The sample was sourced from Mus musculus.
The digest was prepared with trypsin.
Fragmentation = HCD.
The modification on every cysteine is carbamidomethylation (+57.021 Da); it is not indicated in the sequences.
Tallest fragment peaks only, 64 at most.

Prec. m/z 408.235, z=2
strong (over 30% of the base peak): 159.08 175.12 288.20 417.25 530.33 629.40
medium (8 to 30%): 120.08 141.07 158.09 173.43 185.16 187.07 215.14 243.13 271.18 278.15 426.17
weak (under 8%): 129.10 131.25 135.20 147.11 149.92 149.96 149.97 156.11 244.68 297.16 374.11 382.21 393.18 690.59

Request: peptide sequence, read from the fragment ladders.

A precursor at m/z 408.235 with charge 2+ means a neutral mass of 814.455 Da.

The y-ion series, read from the C-terminus, with a start of 19.018 (water plus a proton):
y1 175.12: +156.10 = R
y2 288.20: +113.08 = L/I
y3 417.25: +129.05 = E
y4 530.33: +113.08 = L/I
y5 629.40: +99.07 = V
Subtracting the last y ion from MH+: 186.06 = possibly W, or A + D, or E + G

Result: <gap 186.06>VLELR, incomplete where a mass is shown. L stands for leucine or isoleucine, which have the same mass.

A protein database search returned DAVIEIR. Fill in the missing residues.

The gap of 186.06 is DA, calculated 186.064.
Peptide mass: 814.455 Da (calculated).

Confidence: secure
Identified fragments:
m/z 175.12: y1
m/z 288.20: y2
m/z 417.25: y3
m/z 530.33: y4
m/z 629.40: y5
m/z 187.07: b2
m/z 158.09: y1-NH3
m/z 271.18: y2-NH3
m/z 159.08: a2
m/z 215.14: internal-IE-CO
m/z 243.13: internal-IE